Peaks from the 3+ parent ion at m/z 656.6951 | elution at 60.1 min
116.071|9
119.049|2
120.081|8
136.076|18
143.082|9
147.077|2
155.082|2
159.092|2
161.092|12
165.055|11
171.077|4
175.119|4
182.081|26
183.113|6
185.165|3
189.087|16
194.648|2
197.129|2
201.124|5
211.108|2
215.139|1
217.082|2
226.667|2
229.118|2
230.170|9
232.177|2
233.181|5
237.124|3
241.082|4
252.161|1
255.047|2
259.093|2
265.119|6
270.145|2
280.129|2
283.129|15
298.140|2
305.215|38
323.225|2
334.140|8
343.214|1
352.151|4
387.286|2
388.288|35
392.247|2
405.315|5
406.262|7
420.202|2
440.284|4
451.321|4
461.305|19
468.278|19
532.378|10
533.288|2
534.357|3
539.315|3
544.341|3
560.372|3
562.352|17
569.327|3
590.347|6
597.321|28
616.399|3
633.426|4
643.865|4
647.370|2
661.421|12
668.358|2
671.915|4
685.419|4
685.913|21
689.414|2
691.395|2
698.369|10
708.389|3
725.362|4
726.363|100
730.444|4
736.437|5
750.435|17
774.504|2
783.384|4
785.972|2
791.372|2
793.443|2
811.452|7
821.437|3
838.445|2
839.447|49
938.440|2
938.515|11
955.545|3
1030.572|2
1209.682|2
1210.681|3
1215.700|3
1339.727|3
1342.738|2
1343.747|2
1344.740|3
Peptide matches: {"[TMTpro]-YEEIVK[TMTpro]EVSTY": "99%"}
Mods: a TMTpro tag on the N-terminus and a TMTpro tag on K6
Molecular formula: C78[13C]14H144N14[15N]4O28
Matched intensity: 63%
Bond coverage: 9 of 10
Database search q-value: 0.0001
Specificity: one end was not made by the enzyme
Matched peaks: 136.08 is imm Y | 161.09 is internal ST-CO | 171.08 is internal ST-H2O | 182.08 is y1+ | 189.09 is internal ST | 201.12 is internal EV-CO | 211.11 is internal EV-H2O | 229.12 is internal EV | 241.08 is internal EE-H2O | 259.09 is internal EE | 265.12 is y2-H2O+ | 283.13 is y2+ | 305.22 is tag ion | 352.15 is y3-H2O+ | 440.28 is a1+ | 468.28 is b1+ | 532.38 is internal VK[TMTpro] | 534.36 is internal K[TMTpro]E-CO | 544.34 is internal K[TMTpro]E-H2O | 562.35 is internal K[TMTpro]E | 569.33 is a2+ | 597.32 is b2+ | 661.42 is internal VK[TMTpro]E | 685.91 is b6++ | 698.37 is a3+ | 726.36 is b3+ | 750.44 is b7++ | 774.50 is internal EIVK[TMTpro] | 811.45 is a4+ | 821.44 is b4-H2O+ | 839.45 is b4+ | 938.52 is b5+ | 1030.57 is y6+

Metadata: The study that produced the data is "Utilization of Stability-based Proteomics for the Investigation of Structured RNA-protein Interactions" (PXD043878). Material from Homo sapiens was analysed. Sample conditions: strain: LNCaP; material: nuclear lysate. Proteolytic enzyme: trypsin. Spectra were recorded on Orbitrap Exploris 480 using HCD fragmentation.